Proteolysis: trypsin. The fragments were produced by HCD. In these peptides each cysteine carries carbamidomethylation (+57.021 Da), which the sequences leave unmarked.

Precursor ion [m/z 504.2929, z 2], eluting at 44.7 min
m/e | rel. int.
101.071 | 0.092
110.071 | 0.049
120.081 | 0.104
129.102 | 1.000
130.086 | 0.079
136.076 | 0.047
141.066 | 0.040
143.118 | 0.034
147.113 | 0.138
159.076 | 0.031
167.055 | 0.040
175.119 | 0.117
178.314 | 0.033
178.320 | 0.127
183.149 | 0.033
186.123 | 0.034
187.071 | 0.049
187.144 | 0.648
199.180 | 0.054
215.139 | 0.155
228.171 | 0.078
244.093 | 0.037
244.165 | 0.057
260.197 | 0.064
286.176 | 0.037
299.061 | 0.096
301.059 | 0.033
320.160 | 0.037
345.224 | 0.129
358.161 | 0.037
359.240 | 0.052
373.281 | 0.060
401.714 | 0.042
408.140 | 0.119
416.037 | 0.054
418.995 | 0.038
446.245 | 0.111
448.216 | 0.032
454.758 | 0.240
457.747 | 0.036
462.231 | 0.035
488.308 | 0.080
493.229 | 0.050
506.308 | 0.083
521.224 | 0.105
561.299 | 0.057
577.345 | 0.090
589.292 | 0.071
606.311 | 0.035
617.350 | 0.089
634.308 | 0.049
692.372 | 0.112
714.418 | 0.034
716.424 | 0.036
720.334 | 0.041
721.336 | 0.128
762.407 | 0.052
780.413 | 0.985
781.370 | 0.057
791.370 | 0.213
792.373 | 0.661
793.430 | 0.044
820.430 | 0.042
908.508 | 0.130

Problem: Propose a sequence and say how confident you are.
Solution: VKYEDLLK
Probability correct: 98%
Next best: none in contention

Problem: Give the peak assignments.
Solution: 147.113 = y1 +K | 260.197 = y2 +L | 373.281 = y3 +L | 488.308 = y4 +D | 617.350 = y5 +E | 780.413 = y6 +Y | 908.508 = y7 +K | 454.758 = y7^2+ | 228.171 = b2 +VK | 129.102 = y1-H2O | 130.086 = y1-NH3 | 762.407 = y6-H2O | 446.245 = y7-NH3^2+ | 358.161 = int. EDL | 408.140 = int. YED | 521.224 = int. YEDL | 136.076 = imm. Y

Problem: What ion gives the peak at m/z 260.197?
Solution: The peak at m/z 260.197 is assigned to y2, which represents the last 2 residues (LK), charge 1+.

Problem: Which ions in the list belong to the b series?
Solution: b2.

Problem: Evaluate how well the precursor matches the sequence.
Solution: The computed m/z is 504.2922; the error is therefore +1.3 ppm.